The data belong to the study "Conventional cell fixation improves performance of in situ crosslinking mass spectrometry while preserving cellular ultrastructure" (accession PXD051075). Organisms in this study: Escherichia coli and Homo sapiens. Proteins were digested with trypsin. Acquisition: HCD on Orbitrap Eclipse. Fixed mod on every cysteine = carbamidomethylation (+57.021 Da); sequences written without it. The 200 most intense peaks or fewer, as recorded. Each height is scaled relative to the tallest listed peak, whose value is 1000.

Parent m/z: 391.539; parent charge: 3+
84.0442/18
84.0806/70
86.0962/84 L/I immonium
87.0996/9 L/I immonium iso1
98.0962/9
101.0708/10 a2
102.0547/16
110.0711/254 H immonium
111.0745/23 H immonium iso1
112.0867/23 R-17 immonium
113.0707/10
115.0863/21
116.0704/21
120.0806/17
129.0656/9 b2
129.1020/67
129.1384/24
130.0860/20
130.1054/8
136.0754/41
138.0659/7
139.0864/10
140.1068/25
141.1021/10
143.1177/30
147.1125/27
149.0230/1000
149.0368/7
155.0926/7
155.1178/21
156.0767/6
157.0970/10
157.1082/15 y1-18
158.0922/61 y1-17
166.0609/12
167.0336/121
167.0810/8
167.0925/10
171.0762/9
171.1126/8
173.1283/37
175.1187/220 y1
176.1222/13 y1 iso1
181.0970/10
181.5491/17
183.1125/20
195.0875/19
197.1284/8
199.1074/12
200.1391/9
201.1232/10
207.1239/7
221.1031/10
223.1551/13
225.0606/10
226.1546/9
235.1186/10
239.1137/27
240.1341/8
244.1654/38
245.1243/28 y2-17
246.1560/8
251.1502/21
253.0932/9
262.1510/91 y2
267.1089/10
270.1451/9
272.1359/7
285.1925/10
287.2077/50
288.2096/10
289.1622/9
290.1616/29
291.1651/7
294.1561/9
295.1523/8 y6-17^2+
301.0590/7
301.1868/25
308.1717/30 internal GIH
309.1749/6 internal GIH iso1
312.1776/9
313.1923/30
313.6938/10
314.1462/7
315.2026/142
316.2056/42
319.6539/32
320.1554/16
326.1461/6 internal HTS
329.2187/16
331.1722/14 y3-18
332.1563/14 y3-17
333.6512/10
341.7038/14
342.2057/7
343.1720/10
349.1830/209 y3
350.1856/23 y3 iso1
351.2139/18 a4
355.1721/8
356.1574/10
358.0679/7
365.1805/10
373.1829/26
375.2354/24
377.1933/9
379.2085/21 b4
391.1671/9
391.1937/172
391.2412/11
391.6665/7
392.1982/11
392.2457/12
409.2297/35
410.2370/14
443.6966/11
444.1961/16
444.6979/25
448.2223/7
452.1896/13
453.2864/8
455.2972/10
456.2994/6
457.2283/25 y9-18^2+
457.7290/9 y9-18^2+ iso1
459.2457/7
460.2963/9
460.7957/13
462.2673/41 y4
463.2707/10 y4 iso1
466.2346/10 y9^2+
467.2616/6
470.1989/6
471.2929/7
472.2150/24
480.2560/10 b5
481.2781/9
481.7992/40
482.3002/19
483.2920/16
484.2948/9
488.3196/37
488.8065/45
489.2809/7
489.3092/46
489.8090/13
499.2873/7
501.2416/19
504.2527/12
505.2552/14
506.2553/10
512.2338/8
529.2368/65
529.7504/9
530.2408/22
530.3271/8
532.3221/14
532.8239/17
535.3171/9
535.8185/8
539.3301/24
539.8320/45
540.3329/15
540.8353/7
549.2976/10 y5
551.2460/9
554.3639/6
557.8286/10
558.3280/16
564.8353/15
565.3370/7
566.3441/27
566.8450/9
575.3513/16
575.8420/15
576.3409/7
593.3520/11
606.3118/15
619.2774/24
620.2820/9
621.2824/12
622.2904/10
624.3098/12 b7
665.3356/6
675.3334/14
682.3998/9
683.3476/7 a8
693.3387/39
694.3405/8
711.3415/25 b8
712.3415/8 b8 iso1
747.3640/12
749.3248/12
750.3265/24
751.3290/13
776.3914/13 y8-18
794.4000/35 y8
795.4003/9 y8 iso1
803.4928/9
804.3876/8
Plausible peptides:
#1 AGIHTSGSLSSR (confident, 99%)
Explained intensity: 26%; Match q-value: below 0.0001; Protein's organism: Homo sapiens